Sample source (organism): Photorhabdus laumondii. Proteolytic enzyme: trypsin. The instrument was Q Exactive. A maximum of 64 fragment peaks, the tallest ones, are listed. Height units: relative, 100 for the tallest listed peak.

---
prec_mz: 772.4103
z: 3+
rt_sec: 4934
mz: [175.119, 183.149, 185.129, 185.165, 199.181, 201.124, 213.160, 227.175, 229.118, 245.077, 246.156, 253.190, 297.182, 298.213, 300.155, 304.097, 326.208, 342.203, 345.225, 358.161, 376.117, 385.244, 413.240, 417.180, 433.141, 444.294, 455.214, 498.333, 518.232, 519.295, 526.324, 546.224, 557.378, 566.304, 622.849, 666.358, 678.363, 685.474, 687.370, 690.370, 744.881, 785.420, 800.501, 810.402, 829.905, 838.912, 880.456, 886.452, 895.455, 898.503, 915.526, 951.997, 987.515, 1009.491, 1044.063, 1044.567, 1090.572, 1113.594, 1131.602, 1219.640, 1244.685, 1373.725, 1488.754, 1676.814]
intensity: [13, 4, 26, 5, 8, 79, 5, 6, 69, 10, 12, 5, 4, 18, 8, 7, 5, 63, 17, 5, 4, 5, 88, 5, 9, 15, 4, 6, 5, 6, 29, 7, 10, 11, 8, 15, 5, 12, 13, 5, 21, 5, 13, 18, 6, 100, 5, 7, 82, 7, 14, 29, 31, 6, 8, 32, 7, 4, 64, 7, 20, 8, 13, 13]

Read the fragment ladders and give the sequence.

Charge 3+ and m/z 772.4103 put the neutral mass of the precursor at 2314.209 Da.

Starting from water plus a proton (19.018), the y series reads from the C-terminus:
y1 175.119: +156.101 = R
y2 246.156: +71.037 = A
y3 345.225: +99.069 = V
y4 444.294: +99.069 = V
y5 557.378: +113.084 = L/I
y6 685.474: +128.096 = K
y7 800.501: +115.027 = D
y8 915.526: +115.025 = D
y9 1044.567: +129.041 = E
y10 1131.602: +87.035 = S
y11 1244.685: +113.083 = L/I
y12 1373.725: +129.040 = E
y13 1488.754: +115.029 = D
y15 1676.814: +188.060 = a gap (could be G + M, or S + T, in either order)
Intact peptide (MH+) less the final y ion: 638.40 = a gap, left open

Beginning at a proton (1.007), read the b ions from the N-terminus:
b2 229.118: +228.111 = a gap (could be D + L/I, or E + V, or M + P, in either order)
b3 342.203: +113.085 = L/I
b4 413.240: +71.037 = A
b5 526.324: +113.084 = L/I

Across the two ladders, b 526.324 to the complement of y 1676.814: 113.09 = L/I

Together the steps give <gap 228.111>LALL<gap 188.060>DELSEDDKLVVAR, with each open stretch written as its mass. Each L may be isoleucine.

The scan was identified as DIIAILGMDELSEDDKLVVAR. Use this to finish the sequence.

DI weighs 228.111, for the gap of 228.111.
GM weighs 188.062, for the gap of 188.060.
Total: 2314.209 Da calculated, 2314.209 Da from the precursor.

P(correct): 99%
Peak identities: {"175.119": "y_1", "246.156": "y_2", "345.225": "y_3", "444.294": "y_4", "557.378": "y_5", "685.474": "y_6", "800.501": "y_7", "915.526": "y_8", "1044.567": "y_9", "1131.602": "y_10", "566.304": "y_10++", "1244.685": "y_11", "622.849": "y_11++", "1373.725": "y_12", "687.370": "y_12++", "1488.754": "y_13", "744.881": "y_13++", "810.402": "y_14++", "1676.814": "y_15", "838.912": "y_15++", "895.455": "y_16++", "951.997": "y_17++", "987.515": "y_18++", "1044.063": "y_19++", "229.118": "b_2", "342.203": "b_3", "413.240": "b_4", "526.324": "b_5", "898.503": "y_8-NH3", "1113.594": "y_10-H2O", "678.363": "y_12-H2O++", "829.905": "y_15-H2O++", "886.452": "y_16-H2O++", "201.124": "a_2", "385.244": "a_4", "498.333": "a_5", "185.129": "internal IA", "185.165": "internal LV-CO", "199.181": "internal II-CO", "213.160": "internal LV", "227.175": "internal II", "245.077": "internal DE", "298.213": "internal IIA", "304.097": "internal GMD", "358.161": "internal DEL", "376.117": "internal MDE", "417.180": "internal LGMD", "433.141": "internal GMDE"}